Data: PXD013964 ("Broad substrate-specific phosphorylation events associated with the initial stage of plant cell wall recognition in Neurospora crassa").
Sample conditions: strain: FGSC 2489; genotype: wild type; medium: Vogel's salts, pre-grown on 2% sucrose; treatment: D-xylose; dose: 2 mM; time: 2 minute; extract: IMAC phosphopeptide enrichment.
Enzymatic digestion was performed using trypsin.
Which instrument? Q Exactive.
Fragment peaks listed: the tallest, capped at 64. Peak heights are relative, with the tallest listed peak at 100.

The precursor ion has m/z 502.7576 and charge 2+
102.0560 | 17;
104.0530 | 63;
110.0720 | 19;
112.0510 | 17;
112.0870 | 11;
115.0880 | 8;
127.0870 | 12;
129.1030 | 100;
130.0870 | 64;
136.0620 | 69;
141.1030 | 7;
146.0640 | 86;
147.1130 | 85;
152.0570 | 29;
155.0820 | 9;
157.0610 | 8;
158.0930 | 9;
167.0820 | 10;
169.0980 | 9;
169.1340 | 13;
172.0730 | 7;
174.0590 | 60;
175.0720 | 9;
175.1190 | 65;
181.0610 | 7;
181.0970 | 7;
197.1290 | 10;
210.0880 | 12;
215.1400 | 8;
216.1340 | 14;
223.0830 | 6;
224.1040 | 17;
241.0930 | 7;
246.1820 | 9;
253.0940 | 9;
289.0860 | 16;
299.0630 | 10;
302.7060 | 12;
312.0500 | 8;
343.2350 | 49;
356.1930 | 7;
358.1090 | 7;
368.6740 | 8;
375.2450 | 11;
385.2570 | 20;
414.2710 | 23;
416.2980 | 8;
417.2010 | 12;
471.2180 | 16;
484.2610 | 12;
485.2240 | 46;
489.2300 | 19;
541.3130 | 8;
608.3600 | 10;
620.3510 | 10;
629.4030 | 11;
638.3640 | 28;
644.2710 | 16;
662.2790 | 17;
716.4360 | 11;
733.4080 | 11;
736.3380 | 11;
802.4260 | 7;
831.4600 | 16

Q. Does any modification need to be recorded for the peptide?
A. Yes, it carries acetylation on the N-terminus.

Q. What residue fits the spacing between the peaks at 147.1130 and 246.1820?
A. Gap: 99.0690 | Match: valine (V) | Residue mass: 99.0684

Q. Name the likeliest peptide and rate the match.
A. [+42.0106]-MDSSKAPVK (confident, 99%)

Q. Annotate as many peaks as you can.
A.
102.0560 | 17 [?];
104.0530 | 63 [imm. M];
110.0720 | 19 [?];
112.0510 | 17 [?];
112.0870 | 11 [?];
115.0880 | 8 [?];
127.0870 | 12 [?];
129.1030 | 100 [y1-18];
130.0870 | 64 [y1-17];
136.0620 | 69 [?];
141.1030 | 7 [AP-28 internal];
146.0640 | 86 [a1];
147.1130 | 85 [y1];
152.0570 | 29 [?];
155.0820 | 9 [?];
157.0610 | 8 [SS-18 internal];
158.0930 | 9 [?];
167.0820 | 10 [?];
169.0980 | 9 [AP internal];
169.1340 | 13 [PV-28 internal];
172.0730 | 7 [?];
174.0590 | 60 [b1];
175.0720 | 9 [SS internal];
175.1190 | 65 [?];
181.0610 | 7 [?];
181.0970 | 7 [?];
197.1290 | 10 [PV internal];
210.0880 | 12 [?];
215.1400 | 8 [?];
216.1340 | 14 [SK internal];
223.0830 | 6 [?];
224.1040 | 17 [?];
241.0930 | 7 [?];
246.1820 | 9 [y2];
253.0940 | 9 [?];
289.0860 | 16 [b2];
299.0630 | 10 [?];
302.7060 | 12 [?];
312.0500 | 8 [?];
343.2350 | 49 [y3];
356.1930 | 7 [?];
358.1090 | 7 [b3-18];
368.6740 | 8 [?];
375.2450 | 11 [?];
385.2570 | 20 [?];
414.2710 | 23 [y4];
416.2980 | 8 [?];
417.2010 | 12 [?];
471.2180 | 16 [?];
484.2610 | 12 [?];
485.2240 | 46 [?];
489.2300 | 19 [?];
541.3130 | 8 [?];
608.3600 | 10 [?];
620.3510 | 10 [?];
629.4030 | 11 [y6];
638.3640 | 28 [?];
644.2710 | 16 [b6-18];
662.2790 | 17 [b6];
716.4360 | 11 [y7];
733.4080 | 11 [?];
736.3380 | 11 [?];
802.4260 | 7 [?];
831.4600 | 16 [y8]

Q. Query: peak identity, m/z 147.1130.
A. For m/z 147.1130, the assignment is y1: the last residue (K), charge 1+.

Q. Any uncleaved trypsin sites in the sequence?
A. The peptide has 1, after K5.

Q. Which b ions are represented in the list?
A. b1, b2 and b6.

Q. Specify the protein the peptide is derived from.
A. Small ribosomal subunit protein eS28 (rps-28, Q7S6W5), residues 1 to 9.